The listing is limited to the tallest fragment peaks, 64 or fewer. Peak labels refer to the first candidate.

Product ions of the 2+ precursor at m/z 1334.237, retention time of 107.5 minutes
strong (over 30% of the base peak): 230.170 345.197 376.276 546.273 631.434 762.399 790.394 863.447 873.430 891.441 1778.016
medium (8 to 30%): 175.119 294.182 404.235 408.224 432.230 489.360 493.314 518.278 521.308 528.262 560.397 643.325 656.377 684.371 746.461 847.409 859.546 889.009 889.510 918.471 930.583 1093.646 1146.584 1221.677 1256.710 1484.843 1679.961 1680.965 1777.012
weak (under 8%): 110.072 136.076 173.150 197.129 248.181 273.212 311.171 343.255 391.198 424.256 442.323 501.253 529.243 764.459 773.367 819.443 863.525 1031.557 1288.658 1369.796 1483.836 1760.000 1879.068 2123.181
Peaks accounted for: y1 = 376.276 | y2 = 489.360 | y3 = 560.397 | y4 = 631.434 | y5 = 746.461 | y6 = 859.546 | y7 = 930.583 | y8 = 1093.646 | y9 = 1256.710 | y10 = 1369.796 | y11 = 1483.836 | y13 = 1679.961 | y14 = 1777.012 | y14++ = 889.009 | b1 = 345.197 | b2 = 432.230 | b3 = 546.273 | b4 = 643.325 | b5 = 790.394 | b6 = 891.441 | b3-H2O = 528.262 | b3-NH3 = 529.243 | b5-NH3 = 773.367 | b6-H2O = 873.430 | a2 = 404.235 | a3 = 518.278 | a5 = 762.399 | a6 = 863.447 | int(PV) = 197.129 | int(PPV) = 294.182 | int(PVN) = 311.171 | int(NLY) = 391.198 | int(PPVN) = 408.224 | int(PVNL) = 424.256 | int(PPVNL) = 521.308 | int(PPVNLY) = 684.371 | Y immonium = 136.076 | tag ion = 230.170 | y14++ isotope = 889.510 | y11 isotope = 1484.843 | y13 isotope = 1680.965 | y14 isotope = 1778.016
Putative peptide: [TMT6plex]-DSNPFTPPVNLYYALDAALK[TMT6plex]
Certainty: high
Matched intensity: 86%; Backbone bonds with an ion: 18 of 19; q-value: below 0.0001; Protein: Serine--glyoxylate transaminase (Synpcc7942_0191, Q31RU6); Species: Synechococcus elongatus; Precursor neutral mass: 2666.459 Da; Residues the ladder does not order: P8-V9

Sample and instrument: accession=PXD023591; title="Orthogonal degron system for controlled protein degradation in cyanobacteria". Species sampled: Synechococcus elongatus PCC 7942 = FACHB-805. Conditions of this sample: strain: PCC 7942; method: TMT labelling, nanoLC-MS/MS Q Exactive HF-X, HCD DDA; mixed conditions: uninduced, 2 h induced, 4 h induced degron system (3 replicates each). Protease used: trypsin.